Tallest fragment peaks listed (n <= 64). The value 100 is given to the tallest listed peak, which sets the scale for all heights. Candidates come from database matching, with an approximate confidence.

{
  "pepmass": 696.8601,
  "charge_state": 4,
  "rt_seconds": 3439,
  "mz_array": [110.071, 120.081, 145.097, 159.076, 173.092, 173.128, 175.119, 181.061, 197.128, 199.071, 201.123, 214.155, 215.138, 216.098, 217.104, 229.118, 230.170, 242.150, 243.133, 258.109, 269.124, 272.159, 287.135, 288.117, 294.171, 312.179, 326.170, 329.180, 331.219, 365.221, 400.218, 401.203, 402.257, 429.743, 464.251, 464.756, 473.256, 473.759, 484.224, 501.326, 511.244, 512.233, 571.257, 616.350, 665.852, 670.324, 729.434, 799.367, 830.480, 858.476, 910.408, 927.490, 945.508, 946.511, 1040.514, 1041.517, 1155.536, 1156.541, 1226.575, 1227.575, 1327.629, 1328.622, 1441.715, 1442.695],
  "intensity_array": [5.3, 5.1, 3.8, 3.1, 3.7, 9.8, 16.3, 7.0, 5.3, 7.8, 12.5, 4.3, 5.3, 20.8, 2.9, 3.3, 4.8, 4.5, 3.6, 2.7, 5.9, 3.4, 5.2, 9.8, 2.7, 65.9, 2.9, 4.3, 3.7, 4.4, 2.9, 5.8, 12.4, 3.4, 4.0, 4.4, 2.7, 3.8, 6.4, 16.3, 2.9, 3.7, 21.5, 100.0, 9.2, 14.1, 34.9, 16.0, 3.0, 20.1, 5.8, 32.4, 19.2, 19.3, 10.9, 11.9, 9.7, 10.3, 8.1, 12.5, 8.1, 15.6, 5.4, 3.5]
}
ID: (+229.16)-TAVDLESLASQLTADLQEVSGDHR
Match confidence: confident
Formula: C114[13C]4H195N32[15N]O44; Monoisotopic mass: 2783.4140 Da; Explained intensity: 85%; Bonds covered: 17 of 23; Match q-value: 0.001; Neutral mass: 2783.411 Da
Identified fragments: 110.07 (immonium H) | 145.10 (int. TA-CO) | 159.08 (int. AS) | 173.09 (int. TA) | 173.13 (int. SL-CO) | 175.12 (y1) | 197.13 (int. LT-H2O) | 201.12 (int. SL) | 214.16 (int. QL-CO) | 215.14 (int. LT) | 216.10 (int. SQ) | 229.12 (int. DL) | 230.17 (intact tag) | 242.15 (int. QL) | 243.13 (int. LE) | 258.11 (int. QE) | 269.12 (int. ASQ-H2O) | 272.16 (int. SLA) | 287.14 (int. ASQ) | 288.12 (int. TAD) | 312.18 (y2) | 329.18 (int. SQL) | 331.22 (b1) | 400.22 (int. LASQ) | 401.20 (int. ESLA) | 402.26 (b2) | 484.22 (y4) | 501.33 (b3) | 571.26 (y5) | 616.35 (b4) | 670.32 (y6) | 729.43 (b5) | 799.37 (y7) | 830.48 (a6) | 858.48 (b6) | 910.41 (y8-NH3) | 927.49 (b7-H2O) | 945.51 (b7) | 946.51 (b7 13C) | 1040.51 (y9) | 1041.52 (y9 13C) | 1155.54 (y10) | 1156.54 (y10 13C) | 1226.58 (y11) | 1327.63 (y12)

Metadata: Sample origin: Homo sapiens. Recorded for this sample: material: vitreous humor. The protease used was trypsin. Recorded with HCD fragmentation (instrument: Orbitrap Exploris 480).